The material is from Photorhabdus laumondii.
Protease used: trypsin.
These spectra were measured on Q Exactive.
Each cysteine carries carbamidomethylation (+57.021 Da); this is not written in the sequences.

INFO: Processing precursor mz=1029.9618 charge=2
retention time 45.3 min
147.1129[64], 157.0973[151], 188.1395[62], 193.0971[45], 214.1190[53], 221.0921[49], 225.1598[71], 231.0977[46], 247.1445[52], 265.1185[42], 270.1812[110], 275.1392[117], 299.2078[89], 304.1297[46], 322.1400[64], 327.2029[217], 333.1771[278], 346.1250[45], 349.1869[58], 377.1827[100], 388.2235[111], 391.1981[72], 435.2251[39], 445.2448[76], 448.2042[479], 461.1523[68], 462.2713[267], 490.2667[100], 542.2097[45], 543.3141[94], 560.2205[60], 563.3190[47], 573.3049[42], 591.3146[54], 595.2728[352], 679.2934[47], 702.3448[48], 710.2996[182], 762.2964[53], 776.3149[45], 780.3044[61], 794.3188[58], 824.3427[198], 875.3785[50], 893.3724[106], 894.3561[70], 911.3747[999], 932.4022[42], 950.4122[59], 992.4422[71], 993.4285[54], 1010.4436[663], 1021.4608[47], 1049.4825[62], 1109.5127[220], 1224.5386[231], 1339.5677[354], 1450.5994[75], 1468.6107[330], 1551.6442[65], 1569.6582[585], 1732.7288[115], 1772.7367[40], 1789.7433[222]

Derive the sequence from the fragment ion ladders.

The precursor ion (m/z 1029.9618, charge 2+) has a neutral mass of 2057.909 Da.

y series from the C-terminal end, starting value H2O + H+ (19.018):
y1 147.1129: +128.0951 = K
y(n) 333.1771: +186.0642 = a mass that would fit W, or A + D, or E + G
y(n) 448.2042: +115.0271 = a mass that would fit D
y(n) 595.2728: +147.0686 = F
y(n) 710.2996: +115.0268 = D
y(n) 824.3427: +114.0431 = N
y(n) 911.3747: +87.0320 = S
y(n) 1010.4436: +99.0689 = V
y(n) 1109.5127: +99.0691 = V
y(n) 1224.5386: +115.0259 = D
y(n) 1339.5677: +115.0291 = D
y(n) 1468.6107: +129.0430 = E
y(n) 1569.6582: +101.0475 = T
y(n) 1732.7288: +163.0706 = Y
y(n) 1789.7433: +57.0145 = G
Mass difference, last y ion to MH+: 269.17 = a mass that would fit L/I + R

b series from the N-terminal end, starting value H+ (1.007):
b(n) 157.0973: +156.0900 = a mass that would fit R, or G + V
b(n) 270.1812: +113.0839 = L/I
b(n) 327.2029: +57.0217 = G
b(n) 490.2667: +163.0638 = Y
b(n) 591.3146: +101.0479 = T
b(n) 950.4122: +359.0976 = an open gap
b(n) 1049.4825: +99.0703 = V

Combined: [gap 156.0900]LGYTEDDVVSNDF[gap 115.0271][gap 186.0642]K. These steps give only the mass of each gap. Read L as L or I.

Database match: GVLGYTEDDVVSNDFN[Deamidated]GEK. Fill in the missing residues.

GV weighs 156.090, for the gap of 156.0900.
N[Deamidated] weighs 115.027, for the gap of 115.0271.
GE weighs 186.064, for the gap of 186.0642.
Peptide mass: 2057.907 Da (calculated).

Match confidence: almost certain, 99%
Assignments: y1 = 147.11 | y3 = 333.18 | y4 = 448.20 | y5 = 595.27 | y6 = 710.30 | y7 = 824.34 | y8 = 911.37 | y9 = 1010.44 | y10 = 1109.51 | y11 = 1224.54 | y12 = 1339.57 | y13 = 1468.61 | y14 = 1569.66 | y15 = 1732.73 | y16 = 1789.74 | b2 = 157.10 | b3 = 270.18 | b4 = 327.20 | b5 = 490.27 | b6 = 591.31 | b9 = 950.41 | b10 = 1049.48 | y8-H2O = 893.37 | y8-NH3 = 894.36 | y9-H2O = 992.44 | y13-H2O = 1450.60 | y14-H2O = 1551.64 | b6-H2O = 573.30 | b7-H2O = 702.34 | b9-H2O = 932.40 | a4 = 299.21 | a5 = 462.27 | a6 = 563.32 | internal GY-CO = 193.10 | internal GY = 221.09 | internal TE = 231.10 | internal YT = 265.12 | internal GYT-H2O = 304.13 | internal GYT = 322.14 | internal TED = 346.13 | internal LGYT = 435.23 | internal TEDD = 461.15